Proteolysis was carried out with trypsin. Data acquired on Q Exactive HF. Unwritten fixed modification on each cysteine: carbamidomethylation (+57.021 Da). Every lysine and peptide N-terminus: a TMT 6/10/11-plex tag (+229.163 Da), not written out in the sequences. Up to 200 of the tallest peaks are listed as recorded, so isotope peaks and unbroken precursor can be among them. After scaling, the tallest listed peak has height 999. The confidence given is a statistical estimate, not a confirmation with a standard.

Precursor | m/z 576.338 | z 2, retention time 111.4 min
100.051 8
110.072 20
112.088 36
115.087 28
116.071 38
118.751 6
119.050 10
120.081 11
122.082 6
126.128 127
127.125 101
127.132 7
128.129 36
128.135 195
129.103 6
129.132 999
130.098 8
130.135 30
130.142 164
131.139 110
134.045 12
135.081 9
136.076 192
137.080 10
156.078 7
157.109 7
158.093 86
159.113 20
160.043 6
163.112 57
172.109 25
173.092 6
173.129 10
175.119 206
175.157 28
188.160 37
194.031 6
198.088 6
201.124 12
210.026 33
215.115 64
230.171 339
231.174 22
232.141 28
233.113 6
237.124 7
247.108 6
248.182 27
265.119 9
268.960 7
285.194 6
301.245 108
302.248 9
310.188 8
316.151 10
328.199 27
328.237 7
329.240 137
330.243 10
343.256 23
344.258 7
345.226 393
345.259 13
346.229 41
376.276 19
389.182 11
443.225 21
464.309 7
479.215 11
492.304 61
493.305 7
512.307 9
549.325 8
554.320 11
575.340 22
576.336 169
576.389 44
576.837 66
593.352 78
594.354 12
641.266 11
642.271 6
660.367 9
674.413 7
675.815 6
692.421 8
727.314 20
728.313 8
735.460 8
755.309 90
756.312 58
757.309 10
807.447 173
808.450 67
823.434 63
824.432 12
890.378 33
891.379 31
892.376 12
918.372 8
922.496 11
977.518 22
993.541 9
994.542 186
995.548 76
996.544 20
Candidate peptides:
  VYTVDLGR (prob. 99%)
PTMs: only the fixed ones | Elemental formula: C49[13C]4H87N12[15N]O15 | Intensity explained: 78% | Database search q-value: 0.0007 | Residues whose order the peaks leave open: none
What each peak is: 112.088 immonium R-NH3; 126.128 tag reporter; 127.125 tag reporter; 127.132 tag reporter; 128.129 tag reporter; 128.135 tag reporter; 129.132 tag reporter; 130.135 tag reporter; 130.142 tag reporter; 131.139 tag reporter; 136.076 immonium Y; 137.080 immonium Y isotope; 157.109 y1-H2O; 158.093 y1-NH3; 173.129 int. TV-CO; 175.119 y1; 201.124 int. TV; 215.115 y2-NH3; 230.171 tag ion; 231.174 tag ion isotope; 232.141 y2; 237.124 int. YT-CO; 247.108 int. YT-H2O; 265.119 int. YT; 301.245 a1; 302.248 a1 isotope; 316.151 int. TVD; 328.199 y3-NH3; 329.240 b1; 330.243 b1 isotope; 345.226 y3; 346.229 y3 isotope; 443.225 y4-NH3; 464.309 a2; 479.215 int. YTVD; 492.304 b2; 493.305 b2 isotope; 576.336 precursor++; 576.837 precursor++ isotope; 593.352 b3; 594.354 b3 isotope; 660.367 y6; 674.413 b4-H2O; 692.421 b4; 807.447 b5; 808.450 b5 isotope; 823.434 y7; 824.432 y7 isotope